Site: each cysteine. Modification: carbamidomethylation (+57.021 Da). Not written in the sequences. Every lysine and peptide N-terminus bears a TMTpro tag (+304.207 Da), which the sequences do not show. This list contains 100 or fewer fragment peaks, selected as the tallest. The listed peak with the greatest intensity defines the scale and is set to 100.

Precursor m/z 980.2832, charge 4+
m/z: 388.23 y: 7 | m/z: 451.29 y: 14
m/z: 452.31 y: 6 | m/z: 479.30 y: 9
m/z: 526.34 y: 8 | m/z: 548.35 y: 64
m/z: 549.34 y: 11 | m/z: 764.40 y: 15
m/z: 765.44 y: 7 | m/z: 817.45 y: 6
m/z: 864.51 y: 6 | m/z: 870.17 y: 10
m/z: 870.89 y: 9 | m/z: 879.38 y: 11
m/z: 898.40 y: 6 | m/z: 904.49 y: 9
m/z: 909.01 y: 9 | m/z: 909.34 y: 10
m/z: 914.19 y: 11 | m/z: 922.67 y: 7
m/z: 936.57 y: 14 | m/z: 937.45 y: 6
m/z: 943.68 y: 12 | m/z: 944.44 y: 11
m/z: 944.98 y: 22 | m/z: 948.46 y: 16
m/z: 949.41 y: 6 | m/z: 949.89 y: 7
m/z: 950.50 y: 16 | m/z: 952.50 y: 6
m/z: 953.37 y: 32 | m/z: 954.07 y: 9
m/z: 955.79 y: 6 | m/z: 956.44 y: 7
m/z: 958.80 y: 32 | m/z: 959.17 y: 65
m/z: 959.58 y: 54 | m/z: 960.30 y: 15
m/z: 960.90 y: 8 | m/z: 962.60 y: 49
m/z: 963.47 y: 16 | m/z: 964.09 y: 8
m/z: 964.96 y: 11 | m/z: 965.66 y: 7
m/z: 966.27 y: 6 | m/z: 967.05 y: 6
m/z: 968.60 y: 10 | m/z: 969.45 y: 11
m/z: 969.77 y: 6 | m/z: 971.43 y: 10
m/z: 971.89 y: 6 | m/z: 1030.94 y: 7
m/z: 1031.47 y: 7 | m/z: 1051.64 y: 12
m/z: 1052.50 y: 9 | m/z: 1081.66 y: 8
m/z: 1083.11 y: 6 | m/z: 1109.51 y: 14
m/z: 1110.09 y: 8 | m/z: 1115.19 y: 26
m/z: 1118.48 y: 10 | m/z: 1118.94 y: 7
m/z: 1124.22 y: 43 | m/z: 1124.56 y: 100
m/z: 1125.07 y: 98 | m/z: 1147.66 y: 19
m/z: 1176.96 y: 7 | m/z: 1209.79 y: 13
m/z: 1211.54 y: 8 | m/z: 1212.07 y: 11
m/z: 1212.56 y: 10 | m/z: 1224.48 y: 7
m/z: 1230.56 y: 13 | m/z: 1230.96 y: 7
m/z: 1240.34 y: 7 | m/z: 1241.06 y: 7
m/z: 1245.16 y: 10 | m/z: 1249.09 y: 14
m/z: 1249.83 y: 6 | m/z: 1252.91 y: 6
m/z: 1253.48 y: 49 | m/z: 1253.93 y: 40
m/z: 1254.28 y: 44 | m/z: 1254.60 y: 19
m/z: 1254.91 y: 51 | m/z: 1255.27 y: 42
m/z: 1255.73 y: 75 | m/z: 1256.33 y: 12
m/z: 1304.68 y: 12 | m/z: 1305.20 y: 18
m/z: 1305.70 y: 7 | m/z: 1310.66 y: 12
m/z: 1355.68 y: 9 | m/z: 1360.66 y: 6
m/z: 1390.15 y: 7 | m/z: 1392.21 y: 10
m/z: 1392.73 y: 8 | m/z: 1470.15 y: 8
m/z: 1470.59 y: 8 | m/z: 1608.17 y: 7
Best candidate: SSPTSPTSCTPPPRPPVLEEWTSAAKPK 99%
Mods: only the fixed ones | Cleavages seen: 10 of 27 | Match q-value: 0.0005 | Protein match: RAS guanyl-releasing protein 2 (RASGRP2, Q7LDG7) | Protein positions: 390-417 | Stretches of unproven order: S1-S2, T4-S5, P6-T7, S8-R14, P15-E20, W21-T22, S23-A24, A25-K26
Fragment matches:
451.29	y1
548.35	y2
1051.64	y4
526.34	y4²⁺
1209.79	y6
1115.19	y25³⁺
479.30	b2
764.40	b5
962.60	b7
879.38	b14²⁺
1212.07	b20²⁺
1124.56	b26³⁺
1031.47	b8-H2O
1304.68	b21²⁺ or y18²⁺
1310.66	b10 or y7
1355.68	y19²⁺ or b22²⁺
549.34	y2 M+1
765.44	b5 M+1
963.47	b7 M+1
1052.50	y4 M+1

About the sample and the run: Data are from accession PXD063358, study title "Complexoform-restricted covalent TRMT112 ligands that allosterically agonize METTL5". Sample species: Homo sapiens. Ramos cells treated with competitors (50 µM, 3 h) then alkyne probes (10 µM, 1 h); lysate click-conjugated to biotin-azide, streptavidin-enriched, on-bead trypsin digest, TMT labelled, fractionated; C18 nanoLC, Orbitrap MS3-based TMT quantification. Sample details: strain: Ramos; material: cells; extract: streptavidin enrichment of probe-labelled proteins (protein-directed ABPP); method: TMT multiplex, MS3, Orbitrap; multiplexed conditions: DMSO or competitors FWG-1A, FWG-1B, FWG-2A, FWG-2B (50 µM, 3 h) followed by alkyne probes FWG-3A, FWG-3B, FWG-4A, FWG-4B (10 µM, 1 h); fraction: 09. Digestion of the proteins employed trypsin. Fragmentation: CID. The fragment scans are low resolution (about ±0.5 m/z).